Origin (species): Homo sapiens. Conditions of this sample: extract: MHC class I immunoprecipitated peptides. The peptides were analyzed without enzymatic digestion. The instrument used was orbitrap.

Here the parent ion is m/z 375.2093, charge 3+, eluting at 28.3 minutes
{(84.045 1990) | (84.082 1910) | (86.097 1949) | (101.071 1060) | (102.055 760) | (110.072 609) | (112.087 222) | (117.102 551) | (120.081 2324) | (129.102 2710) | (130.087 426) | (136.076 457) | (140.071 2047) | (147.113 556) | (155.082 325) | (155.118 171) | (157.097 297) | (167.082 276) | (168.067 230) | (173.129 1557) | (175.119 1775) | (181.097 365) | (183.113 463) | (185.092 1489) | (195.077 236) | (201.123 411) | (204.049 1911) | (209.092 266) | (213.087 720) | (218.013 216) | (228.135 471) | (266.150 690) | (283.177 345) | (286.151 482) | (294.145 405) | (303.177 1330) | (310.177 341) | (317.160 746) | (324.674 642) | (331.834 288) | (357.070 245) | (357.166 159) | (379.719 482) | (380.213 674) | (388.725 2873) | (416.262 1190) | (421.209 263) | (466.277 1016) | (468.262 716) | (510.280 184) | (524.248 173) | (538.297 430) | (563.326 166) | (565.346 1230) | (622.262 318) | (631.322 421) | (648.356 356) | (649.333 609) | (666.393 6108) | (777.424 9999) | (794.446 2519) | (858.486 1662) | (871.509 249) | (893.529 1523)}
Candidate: ETVQTVRYK
Conf.: 0.99
Alternative assignments: -
Modified residues: none | Monoisotopic mass: 1122.6033 Da | Precursor error: +2.4 ppm | Bond coverage: 7 of 8 | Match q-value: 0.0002 | Source protein: Spartin (SPART, Q8N0X7) | Neutral mass: 1122.606 Da | Order not shown by the fragments: E1-T2
Annotation: y6-NH3 = 777.424 | y5 = 666.393 | y6-H2O(2+) = 388.725 | y1-H2O = 129.102 | y6 = 794.446 | Imm-E-H2O = 84.045 | Imm-K-NH3 = 84.082 | internal TV-CO = 173.129 | y7 = 893.529 | y4 = 565.346 | Imm-Q = 101.071 | y3 = 466.277 | a1 = 102.055 | b2-H2O = 213.087 | y1 = 147.113 | internal VQ = 228.135 | internal TV-H2O = 183.113 | Imm-Y = 136.076 | y1-NH3 = 130.087 | internal TV = 201.123 | y4(2+) = 283.177 | y2 = 310.177 | Imm-R-NH3 = 112.087